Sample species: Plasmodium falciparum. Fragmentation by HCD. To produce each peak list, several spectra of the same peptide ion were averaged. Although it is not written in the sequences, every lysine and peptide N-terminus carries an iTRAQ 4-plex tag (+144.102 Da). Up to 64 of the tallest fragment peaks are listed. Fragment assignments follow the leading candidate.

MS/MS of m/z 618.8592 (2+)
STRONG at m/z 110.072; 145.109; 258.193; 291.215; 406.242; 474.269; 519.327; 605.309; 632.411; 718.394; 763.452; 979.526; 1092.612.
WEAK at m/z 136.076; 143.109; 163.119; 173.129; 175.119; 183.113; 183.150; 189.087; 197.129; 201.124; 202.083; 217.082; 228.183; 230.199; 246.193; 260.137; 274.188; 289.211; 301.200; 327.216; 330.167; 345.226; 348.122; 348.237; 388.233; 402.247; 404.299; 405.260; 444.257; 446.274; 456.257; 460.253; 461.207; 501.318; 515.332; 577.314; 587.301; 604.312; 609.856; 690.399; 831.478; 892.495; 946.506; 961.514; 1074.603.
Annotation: {"291.215": "y(1) +K", "406.242": "y(2) +D", "519.327": "y(3) +L", "632.411": "y(4) +I", "763.452": "y(5) +M", "892.495": "y(6) +E", "979.526": "y(7) +S", "258.193": "b(1) +L", "345.226": "b(2) +S", "474.269": "b(3) +E", "605.309": "b(4) +M", "718.394": "b(5) +I", "831.478": "b(6) +L", "946.506": "b(7) +D", "274.188": "y(1)-NH3", "388.233": "y(2)-H2O", "501.318": "y(3)-H2O", "961.514": "y(7)-H2O", "327.216": "b(2)-H2O", "456.257": "b(3)-H2O", "587.301": "b(4)-H2O", "230.199": "a(1)", "446.274": "a(3)", "577.314": "a(4)", "690.399": "a(5)", "609.856": "precursor-H2O 2+", "189.087": "internal SE-CO", "217.082": "internal SE", "348.122": "internal SEM", "461.207": "internal SEMI", "145.109": "whole tag"}
Putative IDs:
  LSEMILDK	99%
Mods: only the fixed ones
Molecular formula: C49[13C]6H97N11[15N]2O16S
Cleavages seen: 7 of 7
Order not shown by the fragments: none